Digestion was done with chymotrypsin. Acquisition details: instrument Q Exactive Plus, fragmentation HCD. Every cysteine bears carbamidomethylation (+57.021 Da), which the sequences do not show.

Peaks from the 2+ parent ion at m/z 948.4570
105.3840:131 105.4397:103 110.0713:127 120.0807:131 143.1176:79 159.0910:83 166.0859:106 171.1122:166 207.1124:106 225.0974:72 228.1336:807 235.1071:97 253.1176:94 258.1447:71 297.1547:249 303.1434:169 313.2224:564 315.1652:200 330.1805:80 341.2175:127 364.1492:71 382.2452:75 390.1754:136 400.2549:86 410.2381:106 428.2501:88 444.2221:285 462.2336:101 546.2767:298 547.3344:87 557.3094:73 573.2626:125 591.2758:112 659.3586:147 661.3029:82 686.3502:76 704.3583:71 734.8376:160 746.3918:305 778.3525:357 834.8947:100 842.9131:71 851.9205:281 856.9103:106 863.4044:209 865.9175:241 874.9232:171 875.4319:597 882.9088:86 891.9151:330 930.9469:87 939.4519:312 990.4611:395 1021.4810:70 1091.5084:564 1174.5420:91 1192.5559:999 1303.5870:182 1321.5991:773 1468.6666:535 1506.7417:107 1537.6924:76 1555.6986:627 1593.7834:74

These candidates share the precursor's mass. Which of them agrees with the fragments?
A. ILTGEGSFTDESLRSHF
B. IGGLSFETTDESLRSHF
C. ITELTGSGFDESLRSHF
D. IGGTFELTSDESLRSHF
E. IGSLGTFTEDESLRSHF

B (IGGLSFETTDESLRSHF). b and y ions matched: 14 for A, 28 for B, 13 for C, 17 for D and 19 for E.

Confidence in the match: 99%
Identified fragments:
ion	m/z
immonium H	110.0713
immonium F	120.0807
a2	143.1176
y1	166.0859
b2	171.1122
internal SF-CO	207.1124
internal SH	225.0974
b3	228.1336
internal SF	235.1071
internal GLS	258.1447
y2	303.1434
a4	313.2224
internal GGLS	315.1652
b4	341.2175
internal SFE	364.1492
y3	390.1754
a5	400.2549
b5-H2O	410.2381
b5	428.2501
y4	546.2767
b6-H2O	557.3094
y5	659.3586
y11^2+	661.3029
b7-H2O	686.3502
b7	704.3583
y12^2+	734.8376
y6	746.3918
y13^2+	778.3525
y14^2+	834.8947
b16-H2O^2+	856.9103
y15^2+	863.4044
b16^2+	865.9175
y7	875.4319
y16-H2O^2+	882.9088
y16^2+	891.9151
precursor-H2O^2+	939.4519
y8	990.4611
b10	1021.4810
y9	1091.5084
y10-H2O	1174.5420
y10	1192.5559
y11-H2O	1303.5870
y11	1321.5991
y12	1468.6666
b14	1506.7417
y13-H2O	1537.6924
y13	1555.6986
b15	1593.7834